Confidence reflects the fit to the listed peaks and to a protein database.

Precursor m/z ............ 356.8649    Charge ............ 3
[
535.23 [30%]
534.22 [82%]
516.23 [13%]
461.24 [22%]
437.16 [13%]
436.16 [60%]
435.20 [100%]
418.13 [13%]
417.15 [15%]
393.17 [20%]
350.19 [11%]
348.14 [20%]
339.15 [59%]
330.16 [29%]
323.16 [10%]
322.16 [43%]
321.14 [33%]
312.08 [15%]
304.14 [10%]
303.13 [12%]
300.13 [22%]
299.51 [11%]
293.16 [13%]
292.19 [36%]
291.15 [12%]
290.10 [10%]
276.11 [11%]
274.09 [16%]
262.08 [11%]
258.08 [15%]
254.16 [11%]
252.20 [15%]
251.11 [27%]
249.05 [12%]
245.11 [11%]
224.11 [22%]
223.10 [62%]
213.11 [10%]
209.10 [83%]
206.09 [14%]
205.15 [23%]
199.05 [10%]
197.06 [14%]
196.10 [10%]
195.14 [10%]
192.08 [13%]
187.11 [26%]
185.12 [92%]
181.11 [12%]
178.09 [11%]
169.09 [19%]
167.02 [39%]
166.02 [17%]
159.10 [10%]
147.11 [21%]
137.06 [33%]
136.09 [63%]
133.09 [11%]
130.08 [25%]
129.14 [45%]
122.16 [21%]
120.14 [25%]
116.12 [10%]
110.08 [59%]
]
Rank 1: K(+8)SDPVVSYR(+10)
Confidence in the match: 0.99
Modified residues: a heavy SILAC label on K1 and a heavy SILAC label on R9
Calculated monoisotopic mass: 1067.5730 Da
Mass error: -0.1 ppm
Bond coverage: 5 of 8
Organism: Homo sapiens
Neutral mass: 1067.573 Da
Order not fixed by the main ion series: K1-D3, P4-V5
Matched peaks: 136.09 = immonium Y | 185.12 = y1 | 196.10 = a2 | 321.14 = b3-H2O | 322.16 = b3-NH3 | 330.16 = y2-H2O | 339.15 = b3 | 348.14 = y2 | 417.15 = y3-H2O | 435.20 = y3 | 534.22 = y4

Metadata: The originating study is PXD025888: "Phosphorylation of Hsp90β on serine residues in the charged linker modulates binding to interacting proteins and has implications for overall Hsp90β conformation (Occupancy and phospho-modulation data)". The sample derives from Homo sapiens. For these measurements the instrument was Orbitrap Fusion. MS2 resolution: low (0.5 m/z tolerance).